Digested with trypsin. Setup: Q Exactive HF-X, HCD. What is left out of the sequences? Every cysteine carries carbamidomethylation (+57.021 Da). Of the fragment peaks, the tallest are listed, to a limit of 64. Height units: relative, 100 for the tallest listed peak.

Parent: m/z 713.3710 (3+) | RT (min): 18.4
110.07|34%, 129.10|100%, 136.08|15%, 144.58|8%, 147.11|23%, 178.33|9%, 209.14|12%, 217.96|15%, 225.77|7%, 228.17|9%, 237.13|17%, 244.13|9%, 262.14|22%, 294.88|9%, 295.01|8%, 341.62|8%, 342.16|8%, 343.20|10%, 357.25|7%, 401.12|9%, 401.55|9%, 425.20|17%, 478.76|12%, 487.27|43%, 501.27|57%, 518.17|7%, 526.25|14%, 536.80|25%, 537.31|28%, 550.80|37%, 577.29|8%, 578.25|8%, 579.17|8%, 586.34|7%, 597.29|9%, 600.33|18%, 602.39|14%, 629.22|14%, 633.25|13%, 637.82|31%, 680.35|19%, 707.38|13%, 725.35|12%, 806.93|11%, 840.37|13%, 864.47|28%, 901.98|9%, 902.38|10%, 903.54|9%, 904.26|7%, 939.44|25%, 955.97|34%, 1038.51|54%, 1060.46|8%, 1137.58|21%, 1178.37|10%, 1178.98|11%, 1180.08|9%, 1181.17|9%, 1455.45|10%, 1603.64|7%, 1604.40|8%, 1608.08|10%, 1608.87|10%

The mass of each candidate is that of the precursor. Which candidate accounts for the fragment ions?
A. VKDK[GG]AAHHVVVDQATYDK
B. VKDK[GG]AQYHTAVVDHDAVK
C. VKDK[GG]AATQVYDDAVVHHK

Final answer: A, VKDK[GG]AAHHVVVDQATYDK. Totals of matched b and y ions: 20 for A, 4 for B and 5 for C.

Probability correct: 0.99
Assigned peaks:
mz,ion
110.07,immonium H
129.10,y(1)-H2O
136.08,immonium Y
147.11,y(1)
209.14,internal-HV-CO
228.17,b(2)
237.13,internal-HV
244.13,y(2)-H2O
262.14,y(2)
343.20,b(3)
425.20,y(3)
501.27,b(8)++
526.25,y(4)
550.80,b(9)++
597.29,y(5)
600.33,b(10)++
637.82,y(11)++
680.35,y(17)+++
707.38,b(12)++
725.35,y(6)
806.93,b(14)++
840.37,y(7)
864.47,b(7)
939.44,y(8)
955.97,y(16)++
1038.51,y(9)
1137.58,y(10)